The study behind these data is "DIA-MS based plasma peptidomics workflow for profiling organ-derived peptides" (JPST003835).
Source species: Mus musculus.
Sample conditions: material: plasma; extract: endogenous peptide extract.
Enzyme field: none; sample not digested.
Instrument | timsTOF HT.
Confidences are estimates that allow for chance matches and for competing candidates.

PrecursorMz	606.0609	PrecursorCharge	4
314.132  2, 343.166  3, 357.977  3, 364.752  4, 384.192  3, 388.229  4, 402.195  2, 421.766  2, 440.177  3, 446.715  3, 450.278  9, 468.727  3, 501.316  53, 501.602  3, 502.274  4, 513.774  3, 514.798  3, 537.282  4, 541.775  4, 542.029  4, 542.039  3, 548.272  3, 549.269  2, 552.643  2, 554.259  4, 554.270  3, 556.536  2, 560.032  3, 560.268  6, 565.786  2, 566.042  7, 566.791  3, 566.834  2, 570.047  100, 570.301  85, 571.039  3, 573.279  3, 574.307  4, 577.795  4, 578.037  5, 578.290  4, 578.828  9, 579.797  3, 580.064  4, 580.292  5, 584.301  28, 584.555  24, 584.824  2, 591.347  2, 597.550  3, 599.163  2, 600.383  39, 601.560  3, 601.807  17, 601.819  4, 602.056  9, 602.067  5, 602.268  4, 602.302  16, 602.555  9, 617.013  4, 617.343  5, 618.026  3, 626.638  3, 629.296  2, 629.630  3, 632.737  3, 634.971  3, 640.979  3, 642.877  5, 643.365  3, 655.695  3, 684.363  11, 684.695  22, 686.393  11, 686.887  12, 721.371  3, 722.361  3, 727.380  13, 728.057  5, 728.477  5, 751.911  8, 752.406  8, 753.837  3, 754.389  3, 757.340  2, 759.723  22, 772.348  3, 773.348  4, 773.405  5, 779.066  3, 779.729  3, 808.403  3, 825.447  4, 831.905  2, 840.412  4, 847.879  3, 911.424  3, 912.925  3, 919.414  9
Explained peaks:
501.316: y(4)
600.383: y(5)
728.477: y(6)
421.766: y(7)^2
450.278: y(8)^2
514.798: y(9)^2
578.828: y(10)^2
642.877: y(11)^2
686.393: y(12)^2
751.911: y(13)^2
501.602: y(13)^3
825.447: y(14)^2
574.307: y(15)^3
617.013: y(16)^3
684.363: y(18)^3
727.380: y(19)^3
759.723: y(20)^3
570.047: y(20)^4
584.301: y(21)^4
772.348: b(8)
919.414: b(9)
911.424: b(17)^2
640.979: b(18)^3
440.177: b(5)-H2O
601.560: precursor-H2O^4
601.807: precursor-NH3^4
570.301: y(20)^4 isotope
584.555: y(21)^4 isotope
602.056: precursor-NH3^4 isotope
602.302: precursor-NH3^4 2nd isotope
602.555: precursor-NH3^4 3rd isotope
617.343: y(16)^3 isotope
684.695: y(18)^3 isotope
752.406: y(13)^2 isotope
Likeliest peptide: SGPESDKAFMSKQEGNKVVNRL, very high, 99%
Mods: none | Mass error: +1.1 ppm | Explained intensity: 71% | Backbone bonds with an ion: 17 of 21 | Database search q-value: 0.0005 | Precursor neutral mass: 2420.214 Da